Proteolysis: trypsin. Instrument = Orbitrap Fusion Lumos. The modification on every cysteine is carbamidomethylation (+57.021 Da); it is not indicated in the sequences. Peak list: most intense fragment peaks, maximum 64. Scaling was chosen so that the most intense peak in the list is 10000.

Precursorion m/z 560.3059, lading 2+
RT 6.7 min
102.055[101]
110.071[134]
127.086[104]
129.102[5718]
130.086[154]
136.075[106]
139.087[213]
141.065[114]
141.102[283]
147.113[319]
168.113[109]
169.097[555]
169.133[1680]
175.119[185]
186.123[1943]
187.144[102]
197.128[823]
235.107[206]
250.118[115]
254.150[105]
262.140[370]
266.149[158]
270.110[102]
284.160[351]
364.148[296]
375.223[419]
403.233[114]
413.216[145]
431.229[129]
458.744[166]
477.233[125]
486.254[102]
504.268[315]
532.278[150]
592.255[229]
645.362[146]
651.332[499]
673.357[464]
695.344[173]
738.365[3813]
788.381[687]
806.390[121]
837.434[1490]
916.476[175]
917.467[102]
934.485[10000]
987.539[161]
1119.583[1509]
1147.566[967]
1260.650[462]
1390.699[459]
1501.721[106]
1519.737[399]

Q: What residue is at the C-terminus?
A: Lysine (K)

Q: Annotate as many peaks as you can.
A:
147.113  y1+ +K
262.140  y2+ +D
375.223  y3+ +L
504.268  y4+ +E
651.332  y5+ +F
738.365  y6+ +S
837.434  y7+ +V
934.485  y8+ +P
186.123  b2+ +GK
129.102  y1-H2O+
130.086  y1-NH3+
486.254  y4-H2O+
916.476  y8-H2O+
917.467  y8-NH3+
458.744  y8-H2O++
168.113  b2-H2O+
169.097  b2-NH3+
266.149  b3-NH3+
169.133  int PV-CO
197.128  int PV
235.107  int SF
284.160  int PVS
364.148  int SFE
431.229  int PVSF
477.233  int SFEL
673.357  int PVSFEL
102.055  imm. E

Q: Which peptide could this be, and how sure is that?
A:
1) GKPVSFELDK 99%

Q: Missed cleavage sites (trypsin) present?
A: The peptide contains none.

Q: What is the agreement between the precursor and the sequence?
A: m/z calculated: 560.3059. Resulting error: +0.1 ppm.